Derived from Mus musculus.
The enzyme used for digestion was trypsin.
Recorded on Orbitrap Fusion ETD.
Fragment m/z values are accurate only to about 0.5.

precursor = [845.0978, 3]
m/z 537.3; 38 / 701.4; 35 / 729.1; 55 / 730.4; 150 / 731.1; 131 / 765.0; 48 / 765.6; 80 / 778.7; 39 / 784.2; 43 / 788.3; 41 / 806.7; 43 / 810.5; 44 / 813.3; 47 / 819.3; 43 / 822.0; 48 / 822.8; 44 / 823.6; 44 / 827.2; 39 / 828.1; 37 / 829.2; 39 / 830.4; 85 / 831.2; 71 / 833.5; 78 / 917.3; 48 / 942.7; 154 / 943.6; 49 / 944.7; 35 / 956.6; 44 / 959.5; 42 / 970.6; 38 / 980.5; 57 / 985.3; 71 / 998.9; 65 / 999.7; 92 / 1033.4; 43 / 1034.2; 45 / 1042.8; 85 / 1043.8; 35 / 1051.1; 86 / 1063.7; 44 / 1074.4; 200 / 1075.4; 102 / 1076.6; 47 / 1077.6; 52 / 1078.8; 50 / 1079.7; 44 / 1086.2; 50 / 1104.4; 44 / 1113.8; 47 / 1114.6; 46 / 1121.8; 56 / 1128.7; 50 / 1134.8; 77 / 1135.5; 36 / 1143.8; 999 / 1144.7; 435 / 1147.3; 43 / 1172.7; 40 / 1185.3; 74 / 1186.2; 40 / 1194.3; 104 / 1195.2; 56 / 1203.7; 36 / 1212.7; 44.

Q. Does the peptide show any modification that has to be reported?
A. None.

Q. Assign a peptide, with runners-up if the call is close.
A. TVSRQEEEDLLRVEAQLSSDTK
Estimated confidence: 0.99

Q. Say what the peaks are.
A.
537.3	y(5)
701.4	b(6)
730.4	y(13)++
830.4	b(7)
942.7	b(16)++
959.5	b(8)
1042.8	b(18)++
1074.4	b(9)
1075.4	b(9) 13C
1143.8	b(20)++
1194.3	b(21)++